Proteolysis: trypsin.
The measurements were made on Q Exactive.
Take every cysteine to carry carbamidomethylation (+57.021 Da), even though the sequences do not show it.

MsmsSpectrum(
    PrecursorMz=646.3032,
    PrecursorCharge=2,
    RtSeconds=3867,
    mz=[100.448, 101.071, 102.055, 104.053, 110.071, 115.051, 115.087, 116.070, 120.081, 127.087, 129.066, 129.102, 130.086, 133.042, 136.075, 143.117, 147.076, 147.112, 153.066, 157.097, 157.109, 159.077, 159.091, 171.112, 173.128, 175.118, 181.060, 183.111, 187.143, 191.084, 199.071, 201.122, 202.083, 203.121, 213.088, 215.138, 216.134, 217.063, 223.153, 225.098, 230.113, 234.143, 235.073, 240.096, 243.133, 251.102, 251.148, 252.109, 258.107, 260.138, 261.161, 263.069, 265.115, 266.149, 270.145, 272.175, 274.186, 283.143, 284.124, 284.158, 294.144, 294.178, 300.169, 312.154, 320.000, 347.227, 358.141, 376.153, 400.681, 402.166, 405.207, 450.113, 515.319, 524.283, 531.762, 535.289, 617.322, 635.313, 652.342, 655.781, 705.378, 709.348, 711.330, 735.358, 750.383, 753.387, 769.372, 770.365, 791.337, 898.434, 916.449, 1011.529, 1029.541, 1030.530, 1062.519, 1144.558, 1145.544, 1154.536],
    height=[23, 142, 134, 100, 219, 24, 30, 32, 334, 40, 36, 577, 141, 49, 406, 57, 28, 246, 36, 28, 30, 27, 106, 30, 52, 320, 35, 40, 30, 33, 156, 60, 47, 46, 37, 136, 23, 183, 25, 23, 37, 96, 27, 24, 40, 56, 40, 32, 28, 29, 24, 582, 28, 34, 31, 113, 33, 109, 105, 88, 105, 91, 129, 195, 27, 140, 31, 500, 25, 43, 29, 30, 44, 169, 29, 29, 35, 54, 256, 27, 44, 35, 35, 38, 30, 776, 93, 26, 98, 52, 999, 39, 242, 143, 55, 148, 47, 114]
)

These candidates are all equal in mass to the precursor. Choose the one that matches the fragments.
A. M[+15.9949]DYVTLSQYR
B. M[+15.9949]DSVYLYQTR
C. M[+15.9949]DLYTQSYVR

Best fit: C

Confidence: confident
Fragment ions: 916.45 is y7; 753.39 is y6; 263.07 is b2; 376.15 is b3; 136.08 is Y immonium; 175.12 is y1; 652.34 is y5; 1029.54 is y8; 312.15 is b3-CH4SO; 524.28 is y4; 199.07 is b2-CH4SO; 1144.56 is y9; 101.07 is Q immonium; 104.05 is M immonium; 251.10 is int(SY); 635.31 is y5-NH3; 898.43 is y7-H2O; 1011.53 is y8-H2O; 230.11 is int(TQ); 274.19 is y2; 358.14 is b3-H2O; 157.11 is y1-H2O; 235.07 is a2